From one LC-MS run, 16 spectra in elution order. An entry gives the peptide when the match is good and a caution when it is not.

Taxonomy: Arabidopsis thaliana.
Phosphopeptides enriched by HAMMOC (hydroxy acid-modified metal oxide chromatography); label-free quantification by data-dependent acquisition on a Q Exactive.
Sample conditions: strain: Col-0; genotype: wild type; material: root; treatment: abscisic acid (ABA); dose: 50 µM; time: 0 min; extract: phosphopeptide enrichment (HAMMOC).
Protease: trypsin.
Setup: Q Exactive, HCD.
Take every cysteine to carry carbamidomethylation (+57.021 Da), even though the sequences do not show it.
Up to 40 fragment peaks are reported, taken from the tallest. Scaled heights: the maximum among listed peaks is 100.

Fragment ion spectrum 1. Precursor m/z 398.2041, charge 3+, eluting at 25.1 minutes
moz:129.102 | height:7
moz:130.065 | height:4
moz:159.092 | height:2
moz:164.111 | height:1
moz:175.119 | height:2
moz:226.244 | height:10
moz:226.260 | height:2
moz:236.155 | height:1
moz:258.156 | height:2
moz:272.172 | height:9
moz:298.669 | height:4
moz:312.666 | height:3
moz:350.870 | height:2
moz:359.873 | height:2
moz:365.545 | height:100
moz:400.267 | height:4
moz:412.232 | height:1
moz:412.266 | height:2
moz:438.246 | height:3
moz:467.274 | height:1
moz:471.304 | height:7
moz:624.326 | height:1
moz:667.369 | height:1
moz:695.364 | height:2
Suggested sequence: RTPT(ph)WAKPR (90%) or RT(ph)PTWAKPR (10%)
The fragments leave the site open.
Theoretical neutral mass: 1191.5914 Da
Assigned peaks (top candidate): 159.092 is immonium W | 175.119 is y1 | 236.155 is y4^2+ | 258.156 is b2 | 272.172 is y2 | 312.666 is b5-H3PO4^2+ | 365.545 is prec-H3PO4^3+ | 400.267 is y3 | 412.232 is b7-H3PO4^2+ | 438.246 is b4-H3PO4 | 471.304 is y4 | 624.326 is b5-H3PO4 | 695.364 is b6-H3PO4

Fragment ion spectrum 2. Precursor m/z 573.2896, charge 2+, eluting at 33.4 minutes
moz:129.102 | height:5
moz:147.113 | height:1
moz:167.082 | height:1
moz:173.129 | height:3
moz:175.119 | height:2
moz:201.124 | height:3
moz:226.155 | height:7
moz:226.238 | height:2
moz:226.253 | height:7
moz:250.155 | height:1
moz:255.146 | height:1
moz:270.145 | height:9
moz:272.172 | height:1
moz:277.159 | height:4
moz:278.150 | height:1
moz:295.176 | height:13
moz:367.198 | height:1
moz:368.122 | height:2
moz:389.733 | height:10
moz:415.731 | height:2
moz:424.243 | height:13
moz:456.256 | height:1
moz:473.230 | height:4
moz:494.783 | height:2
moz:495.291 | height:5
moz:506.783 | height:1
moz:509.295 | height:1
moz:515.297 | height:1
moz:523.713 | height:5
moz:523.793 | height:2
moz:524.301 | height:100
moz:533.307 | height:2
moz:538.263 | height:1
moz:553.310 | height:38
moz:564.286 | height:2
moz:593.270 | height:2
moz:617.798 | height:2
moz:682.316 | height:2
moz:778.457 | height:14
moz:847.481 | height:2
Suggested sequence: SLS(ph)PKPPSPR (99%)
Theoretical neutral mass: 1144.5642 Da
Assigned peaks: 173.129 is a2 | 175.119 is y1 | 201.124 is b2 | 226.155 is int(PK) | 255.146 is y2-NH3 | 270.145 is b3-H3PO4 | 272.172 is y2 | 277.159 is y5^2+ | 367.198 is b4-H3PO4 | 368.122 is b3 | 389.733 is y7^2+ | 424.243 is y8-H3PO4^2+ | 456.256 is y4 | 473.230 is y8^2+ | 495.291 is b5-H3PO4 | 524.301 is prec-H3PO4^2+ | 553.310 is y5 | 564.286 is prec-H2O^2+ | 593.270 is b5 | 778.457 is y7 | 847.481 is y8-H3PO4

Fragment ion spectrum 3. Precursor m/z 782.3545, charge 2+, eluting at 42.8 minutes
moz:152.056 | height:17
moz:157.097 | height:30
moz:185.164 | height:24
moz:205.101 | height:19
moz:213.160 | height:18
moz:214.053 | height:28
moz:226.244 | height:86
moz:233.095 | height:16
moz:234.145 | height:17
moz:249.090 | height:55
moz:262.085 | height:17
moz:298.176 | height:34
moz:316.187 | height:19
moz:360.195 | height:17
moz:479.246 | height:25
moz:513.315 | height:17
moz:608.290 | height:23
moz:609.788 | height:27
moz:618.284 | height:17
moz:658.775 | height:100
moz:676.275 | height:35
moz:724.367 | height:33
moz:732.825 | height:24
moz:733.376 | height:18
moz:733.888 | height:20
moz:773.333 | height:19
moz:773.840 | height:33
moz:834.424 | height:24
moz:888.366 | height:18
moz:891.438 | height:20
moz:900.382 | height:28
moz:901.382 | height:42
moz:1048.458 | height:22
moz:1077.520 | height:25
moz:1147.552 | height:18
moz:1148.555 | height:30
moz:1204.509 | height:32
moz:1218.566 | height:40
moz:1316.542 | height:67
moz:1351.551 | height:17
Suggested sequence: VLM(ox)NTTS(ph)IESSASK (85%) or VLM(ox)NTT(ph)SIESSASK (10%)
The fragments leave the site open.
Theoretical neutral mass: 1562.6899 Da
Assigned peaks (top candidate): 185.164 is a2 | 213.160 is b2 | 234.145 is y2 | 360.195 is b3 | 479.246 is y5 | 608.290 is y6 | 676.275 is y12^2+ | 732.825 is y13^2+ | 773.840 is prec-NH3^2+ | 888.366 is y8 | 891.438 is y9-H3PO4 | 1204.509 is y11 | 1351.551 is y12

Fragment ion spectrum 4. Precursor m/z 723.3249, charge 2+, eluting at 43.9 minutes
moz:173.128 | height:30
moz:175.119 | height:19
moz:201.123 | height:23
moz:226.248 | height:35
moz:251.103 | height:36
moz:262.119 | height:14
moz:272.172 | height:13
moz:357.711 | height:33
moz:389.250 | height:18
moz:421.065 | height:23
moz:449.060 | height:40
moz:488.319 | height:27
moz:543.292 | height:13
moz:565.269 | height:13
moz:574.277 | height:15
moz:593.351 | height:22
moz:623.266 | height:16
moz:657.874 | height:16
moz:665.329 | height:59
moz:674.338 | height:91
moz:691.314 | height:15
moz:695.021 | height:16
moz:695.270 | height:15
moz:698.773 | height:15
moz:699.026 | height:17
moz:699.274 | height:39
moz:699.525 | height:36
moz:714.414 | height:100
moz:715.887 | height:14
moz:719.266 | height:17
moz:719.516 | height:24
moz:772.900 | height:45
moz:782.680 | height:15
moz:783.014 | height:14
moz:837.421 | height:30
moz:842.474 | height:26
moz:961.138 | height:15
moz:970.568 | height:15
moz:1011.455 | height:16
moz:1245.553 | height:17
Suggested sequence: LSSM(ox)FTS(ph)SSFKK (20%) or LSSM(ox)FTSS(ph)SFKK (15%) or LSSM(ox)FTSSS(ph)FKK (10%) or LSSM(ox)FT(ph)SSSFKK (10%) or something unlisted (45%)
The fragments leave the site open.
Assigned peaks (top candidate): 173.128 is a2 | 201.123 is b2 | 574.277 is y10-H3PO4^2+ | 623.266 is y10^2+ | 674.338 is prec-H3PO4^2+ | 1011.455 is y8

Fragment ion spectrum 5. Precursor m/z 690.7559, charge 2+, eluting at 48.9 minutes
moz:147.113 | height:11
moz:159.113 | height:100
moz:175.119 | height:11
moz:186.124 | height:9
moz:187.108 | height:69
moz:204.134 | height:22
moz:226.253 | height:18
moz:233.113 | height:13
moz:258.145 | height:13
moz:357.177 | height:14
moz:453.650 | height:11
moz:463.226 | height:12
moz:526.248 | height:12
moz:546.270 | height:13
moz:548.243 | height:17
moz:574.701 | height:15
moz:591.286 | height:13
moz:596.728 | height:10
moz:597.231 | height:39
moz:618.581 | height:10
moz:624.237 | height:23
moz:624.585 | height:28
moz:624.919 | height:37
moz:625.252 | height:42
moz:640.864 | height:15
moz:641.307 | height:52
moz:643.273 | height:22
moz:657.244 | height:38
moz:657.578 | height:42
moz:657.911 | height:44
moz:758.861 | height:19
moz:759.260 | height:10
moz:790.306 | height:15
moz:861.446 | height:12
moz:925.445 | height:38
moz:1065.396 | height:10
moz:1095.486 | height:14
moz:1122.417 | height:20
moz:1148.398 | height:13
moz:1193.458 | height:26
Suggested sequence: FTS(ph)EDVM(ox)QNVD (45%) or FT(ph)SEDVM(ox)QNVD (15%) or something unlisted (40%)
The fragments leave the site open.
Assigned peaks (top candidate): 233.113 is y2 | 759.260 is b6 | 1148.398 is b9

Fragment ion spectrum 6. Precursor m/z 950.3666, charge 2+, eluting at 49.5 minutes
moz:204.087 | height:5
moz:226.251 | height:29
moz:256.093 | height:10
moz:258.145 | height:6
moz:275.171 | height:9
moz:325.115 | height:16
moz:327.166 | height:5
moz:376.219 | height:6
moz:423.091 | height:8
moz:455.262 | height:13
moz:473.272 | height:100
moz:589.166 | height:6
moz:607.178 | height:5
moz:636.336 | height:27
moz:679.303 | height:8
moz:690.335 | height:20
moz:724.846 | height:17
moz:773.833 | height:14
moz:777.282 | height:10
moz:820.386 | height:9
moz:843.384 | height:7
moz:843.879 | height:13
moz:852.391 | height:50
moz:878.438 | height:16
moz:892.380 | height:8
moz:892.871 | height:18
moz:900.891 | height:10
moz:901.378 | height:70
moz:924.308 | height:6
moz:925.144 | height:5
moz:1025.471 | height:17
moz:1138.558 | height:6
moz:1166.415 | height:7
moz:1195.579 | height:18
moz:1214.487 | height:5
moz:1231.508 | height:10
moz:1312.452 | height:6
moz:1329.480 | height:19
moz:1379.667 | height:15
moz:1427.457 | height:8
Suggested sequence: S(ph)GES(ph)PSGLM(ox)NQYPTQK (99%)
Theoretical neutral mass: 1898.7159 Da
Assigned peaks: 256.093 is b3-H3PO4 | 258.145 is y2-NH3 | 275.171 is y2 | 327.166 is int(PTQ) | 376.219 is y3 | 423.091 is b4-H3PO4 | 455.262 is y4-H2O | 473.272 is y4 | 607.178 is b6-H3PO4 | 636.336 is y5 | 690.335 is y12^2+ | 724.846 is y13-H3PO4^2+ | 773.833 is y13^2+ | 777.282 is b8-H3PO4 | 878.438 is y7 | 901.378 is prec-H3PO4^2+ | 1025.471 is y8 | 1138.558 is y9 | 1166.415 is b11-H3PO4 | 1195.579 is y10 | 1329.480 is b12-H3PO4 | 1379.667 is y12 | 1427.457 is b12

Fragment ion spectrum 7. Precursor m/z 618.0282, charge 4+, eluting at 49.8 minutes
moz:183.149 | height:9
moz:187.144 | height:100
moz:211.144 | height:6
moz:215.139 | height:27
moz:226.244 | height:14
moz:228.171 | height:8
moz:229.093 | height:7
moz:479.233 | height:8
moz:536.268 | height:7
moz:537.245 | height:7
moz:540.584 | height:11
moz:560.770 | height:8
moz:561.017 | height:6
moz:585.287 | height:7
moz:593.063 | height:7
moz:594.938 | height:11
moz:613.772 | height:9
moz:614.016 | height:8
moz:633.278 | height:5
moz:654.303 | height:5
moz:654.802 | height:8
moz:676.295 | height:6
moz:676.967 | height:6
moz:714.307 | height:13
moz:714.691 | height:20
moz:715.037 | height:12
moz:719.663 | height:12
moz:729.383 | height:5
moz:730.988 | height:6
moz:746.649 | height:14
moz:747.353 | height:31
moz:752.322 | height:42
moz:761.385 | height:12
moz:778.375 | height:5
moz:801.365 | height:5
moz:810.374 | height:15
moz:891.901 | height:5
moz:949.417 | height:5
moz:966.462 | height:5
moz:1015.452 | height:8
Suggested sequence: TLNNEDYPLERS(ph)PSHVTNM(ox)R (85%) or TLNNEDYPLERSPS(ph)HVTNM(ox)R (5%)
The fragments leave the site open.
Theoretical neutral mass: 2468.0792 Da
Assigned peaks (top candidate): 183.149 is int(PL-CO) | 187.144 is a2 | 211.144 is int(PL) | 215.139 is b2 | 229.093 is int(NN) | 479.233 is y8^2+ | 537.245 is y4 | 540.584 is y13^3+ | 594.938 is y14^3+ | 613.772 is prec-NH3^4+ | 633.278 is y15^3+ | 676.295 is y16^3+ | 714.307 is y17^3+ | 752.322 is y18^3+ | 761.385 is y13-H3PO4^2+ | 778.375 is y13-CH4SO^2+ | 801.365 is y13-H2O^2+ | 810.374 is y13^2+ | 891.901 is y14^2+ | 949.417 is y15^2+

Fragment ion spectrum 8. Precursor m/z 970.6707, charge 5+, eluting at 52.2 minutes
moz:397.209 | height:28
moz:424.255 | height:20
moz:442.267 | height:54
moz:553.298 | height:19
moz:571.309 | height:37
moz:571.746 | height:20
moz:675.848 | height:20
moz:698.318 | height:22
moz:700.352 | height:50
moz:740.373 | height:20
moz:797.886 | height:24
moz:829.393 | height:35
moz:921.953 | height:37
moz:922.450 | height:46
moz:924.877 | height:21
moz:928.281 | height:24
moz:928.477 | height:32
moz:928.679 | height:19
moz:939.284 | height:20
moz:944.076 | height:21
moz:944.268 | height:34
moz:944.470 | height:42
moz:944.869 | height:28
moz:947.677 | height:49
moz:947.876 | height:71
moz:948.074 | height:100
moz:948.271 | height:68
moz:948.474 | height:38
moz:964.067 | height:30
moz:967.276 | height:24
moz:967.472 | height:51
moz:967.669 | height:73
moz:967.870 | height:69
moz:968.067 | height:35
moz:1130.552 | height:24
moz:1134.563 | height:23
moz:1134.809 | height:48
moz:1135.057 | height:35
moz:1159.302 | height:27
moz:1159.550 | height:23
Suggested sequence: no reliable match

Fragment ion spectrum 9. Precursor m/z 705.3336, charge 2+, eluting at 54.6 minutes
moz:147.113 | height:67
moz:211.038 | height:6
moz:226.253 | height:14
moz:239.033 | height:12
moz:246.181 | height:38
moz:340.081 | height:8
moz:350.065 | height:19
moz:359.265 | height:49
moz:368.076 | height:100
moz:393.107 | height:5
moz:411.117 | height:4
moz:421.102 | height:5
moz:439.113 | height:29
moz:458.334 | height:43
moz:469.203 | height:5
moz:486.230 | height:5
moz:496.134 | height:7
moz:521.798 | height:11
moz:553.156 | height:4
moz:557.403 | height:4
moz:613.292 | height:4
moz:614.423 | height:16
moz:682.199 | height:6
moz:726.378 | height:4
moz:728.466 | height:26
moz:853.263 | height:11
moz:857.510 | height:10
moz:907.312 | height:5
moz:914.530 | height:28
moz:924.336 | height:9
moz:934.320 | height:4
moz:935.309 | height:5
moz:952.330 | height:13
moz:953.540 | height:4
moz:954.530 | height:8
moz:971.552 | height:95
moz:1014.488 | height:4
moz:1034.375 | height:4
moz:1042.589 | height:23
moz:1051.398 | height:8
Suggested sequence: unassigned

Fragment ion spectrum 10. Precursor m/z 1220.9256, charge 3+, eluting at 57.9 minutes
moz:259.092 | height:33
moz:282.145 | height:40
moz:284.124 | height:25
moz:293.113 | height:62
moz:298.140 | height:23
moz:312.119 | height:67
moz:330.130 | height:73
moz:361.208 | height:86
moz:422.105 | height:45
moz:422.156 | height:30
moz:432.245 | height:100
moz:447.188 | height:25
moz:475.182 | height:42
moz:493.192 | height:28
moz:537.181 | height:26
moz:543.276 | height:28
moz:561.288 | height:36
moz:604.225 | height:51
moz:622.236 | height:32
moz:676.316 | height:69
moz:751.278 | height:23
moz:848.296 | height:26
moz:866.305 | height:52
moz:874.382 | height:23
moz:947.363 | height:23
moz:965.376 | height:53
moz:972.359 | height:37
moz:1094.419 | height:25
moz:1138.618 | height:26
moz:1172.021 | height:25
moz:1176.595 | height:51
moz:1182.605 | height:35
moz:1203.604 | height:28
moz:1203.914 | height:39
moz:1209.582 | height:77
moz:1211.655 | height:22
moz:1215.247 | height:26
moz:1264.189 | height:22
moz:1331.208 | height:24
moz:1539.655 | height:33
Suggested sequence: none found

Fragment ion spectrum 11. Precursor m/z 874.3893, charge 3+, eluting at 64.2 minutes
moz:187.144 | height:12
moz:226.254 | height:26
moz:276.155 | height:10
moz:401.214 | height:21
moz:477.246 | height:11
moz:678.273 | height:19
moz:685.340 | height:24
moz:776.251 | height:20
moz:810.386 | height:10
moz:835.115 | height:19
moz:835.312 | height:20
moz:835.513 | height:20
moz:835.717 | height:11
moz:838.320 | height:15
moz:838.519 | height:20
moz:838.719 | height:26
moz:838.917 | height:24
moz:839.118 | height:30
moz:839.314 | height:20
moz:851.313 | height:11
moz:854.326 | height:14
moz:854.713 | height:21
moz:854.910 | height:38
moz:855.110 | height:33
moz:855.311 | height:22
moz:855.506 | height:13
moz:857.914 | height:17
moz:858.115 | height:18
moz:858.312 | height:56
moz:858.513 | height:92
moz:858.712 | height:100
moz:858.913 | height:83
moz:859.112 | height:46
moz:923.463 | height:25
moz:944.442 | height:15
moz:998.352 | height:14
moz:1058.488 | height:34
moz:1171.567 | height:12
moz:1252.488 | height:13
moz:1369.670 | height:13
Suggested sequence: not identified

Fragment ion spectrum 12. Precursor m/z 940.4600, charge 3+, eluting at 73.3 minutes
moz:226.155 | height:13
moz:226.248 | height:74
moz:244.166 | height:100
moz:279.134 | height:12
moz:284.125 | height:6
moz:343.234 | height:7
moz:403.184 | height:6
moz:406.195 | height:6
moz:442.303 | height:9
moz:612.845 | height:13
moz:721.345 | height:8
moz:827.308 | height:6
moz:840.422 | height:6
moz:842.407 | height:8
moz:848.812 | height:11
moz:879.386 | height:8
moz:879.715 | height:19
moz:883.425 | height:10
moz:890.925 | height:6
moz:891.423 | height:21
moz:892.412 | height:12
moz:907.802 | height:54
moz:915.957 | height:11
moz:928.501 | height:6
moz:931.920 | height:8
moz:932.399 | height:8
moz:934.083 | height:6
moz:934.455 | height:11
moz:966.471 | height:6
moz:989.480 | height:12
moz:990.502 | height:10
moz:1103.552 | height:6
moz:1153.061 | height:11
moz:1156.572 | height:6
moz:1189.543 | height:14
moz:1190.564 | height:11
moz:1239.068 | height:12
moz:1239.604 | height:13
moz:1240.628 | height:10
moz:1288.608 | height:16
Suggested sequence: ATETLDEKTPEVNS(ph)PAKEEIDVVPK (90%)
Theoretical neutral mass: 2818.3525 Da
Assigned peaks: 226.155 is y2-H2O | 244.166 is y2 | 284.125 is b3-H2O | 343.234 is y3 | 403.184 is b4 | 442.303 is y4 | 612.845 is y11^2+ | 907.802 is prec-H3PO4^3+ | 915.957 is y16^2+ | 928.501 is y8 | 934.455 is prec-H2O^3+ | 966.471 is y17^2+ | 989.480 is b9 | 1189.543 is b21^2+ | 1239.068 is b22^2+ | 1239.604 is b23-H3PO4^2+ | 1288.608 is b23^2+

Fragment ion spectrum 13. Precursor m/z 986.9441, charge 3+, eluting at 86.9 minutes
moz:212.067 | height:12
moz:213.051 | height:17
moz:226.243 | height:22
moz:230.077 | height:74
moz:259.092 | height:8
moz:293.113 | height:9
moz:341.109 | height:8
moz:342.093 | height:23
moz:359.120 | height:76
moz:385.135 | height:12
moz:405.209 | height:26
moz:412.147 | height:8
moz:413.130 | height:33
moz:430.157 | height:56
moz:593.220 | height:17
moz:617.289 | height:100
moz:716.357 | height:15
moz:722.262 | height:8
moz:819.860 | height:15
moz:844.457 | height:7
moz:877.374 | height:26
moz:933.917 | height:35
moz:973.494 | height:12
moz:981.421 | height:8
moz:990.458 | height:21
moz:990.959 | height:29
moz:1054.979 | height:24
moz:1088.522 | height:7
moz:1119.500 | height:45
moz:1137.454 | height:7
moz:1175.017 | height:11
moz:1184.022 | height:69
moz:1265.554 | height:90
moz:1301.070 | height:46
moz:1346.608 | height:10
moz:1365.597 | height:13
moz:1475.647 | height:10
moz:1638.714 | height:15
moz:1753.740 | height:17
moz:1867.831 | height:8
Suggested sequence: no confident match
Some peaks fit a peptide that may have been co-isolated: DNEAYEEELLDYEEEDEKVPDSGNK (3+, m/z 987.09): 230.077 is b2 | 359.120 is b3 | 405.209 is y4 | 430.157 is b4 | 593.220 is b5 | 617.289 is y6 | 716.357 is y7 | 722.262 is b6 | 844.457 is y8 | 973.494 is y9 | 1088.522 is y10 | 1346.608 is y12 | 1475.647 is y13 | 1638.714 is y14 | 1753.740 is y15

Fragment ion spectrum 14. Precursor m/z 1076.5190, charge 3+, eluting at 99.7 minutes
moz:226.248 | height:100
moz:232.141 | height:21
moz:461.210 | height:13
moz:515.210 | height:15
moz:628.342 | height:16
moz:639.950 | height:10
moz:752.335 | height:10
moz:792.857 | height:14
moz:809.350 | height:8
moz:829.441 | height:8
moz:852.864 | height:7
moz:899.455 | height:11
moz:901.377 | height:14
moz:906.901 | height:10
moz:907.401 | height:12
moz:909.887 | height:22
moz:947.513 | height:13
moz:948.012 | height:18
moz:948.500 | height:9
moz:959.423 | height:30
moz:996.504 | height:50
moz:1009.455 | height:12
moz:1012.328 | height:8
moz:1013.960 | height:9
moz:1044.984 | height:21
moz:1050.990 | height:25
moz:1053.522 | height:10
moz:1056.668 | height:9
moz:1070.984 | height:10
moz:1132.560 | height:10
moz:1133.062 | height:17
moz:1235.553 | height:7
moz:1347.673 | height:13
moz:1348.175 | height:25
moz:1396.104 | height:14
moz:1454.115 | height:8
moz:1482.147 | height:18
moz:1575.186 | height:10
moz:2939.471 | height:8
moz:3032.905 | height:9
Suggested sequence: unknown

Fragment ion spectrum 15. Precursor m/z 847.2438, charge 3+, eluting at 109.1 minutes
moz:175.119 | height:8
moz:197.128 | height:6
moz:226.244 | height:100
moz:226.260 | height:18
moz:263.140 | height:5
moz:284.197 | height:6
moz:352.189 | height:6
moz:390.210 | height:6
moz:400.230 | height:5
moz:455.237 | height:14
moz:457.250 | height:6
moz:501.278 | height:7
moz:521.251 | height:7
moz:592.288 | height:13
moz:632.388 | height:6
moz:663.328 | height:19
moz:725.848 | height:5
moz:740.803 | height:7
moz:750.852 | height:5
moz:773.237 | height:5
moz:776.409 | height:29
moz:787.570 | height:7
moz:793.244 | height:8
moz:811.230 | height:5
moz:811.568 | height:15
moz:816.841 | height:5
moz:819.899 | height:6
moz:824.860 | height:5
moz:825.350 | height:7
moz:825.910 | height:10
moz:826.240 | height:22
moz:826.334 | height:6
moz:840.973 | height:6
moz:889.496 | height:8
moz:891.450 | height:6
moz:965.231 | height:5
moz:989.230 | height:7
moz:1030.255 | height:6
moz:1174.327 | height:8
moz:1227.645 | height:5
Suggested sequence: none found

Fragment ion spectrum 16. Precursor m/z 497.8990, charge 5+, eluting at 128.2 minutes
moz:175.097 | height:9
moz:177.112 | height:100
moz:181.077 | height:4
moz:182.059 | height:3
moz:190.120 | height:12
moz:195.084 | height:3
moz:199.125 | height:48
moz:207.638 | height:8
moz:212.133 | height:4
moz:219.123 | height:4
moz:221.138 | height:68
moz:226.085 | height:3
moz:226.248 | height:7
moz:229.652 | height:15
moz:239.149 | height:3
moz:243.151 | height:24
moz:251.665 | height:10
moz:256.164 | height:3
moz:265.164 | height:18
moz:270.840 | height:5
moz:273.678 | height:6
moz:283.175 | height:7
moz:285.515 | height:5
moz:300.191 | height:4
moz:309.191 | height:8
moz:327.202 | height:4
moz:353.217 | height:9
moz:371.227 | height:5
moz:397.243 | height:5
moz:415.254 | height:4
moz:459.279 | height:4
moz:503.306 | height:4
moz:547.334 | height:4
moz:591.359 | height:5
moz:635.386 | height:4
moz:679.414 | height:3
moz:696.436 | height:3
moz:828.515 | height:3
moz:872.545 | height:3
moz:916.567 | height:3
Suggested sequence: no reliable match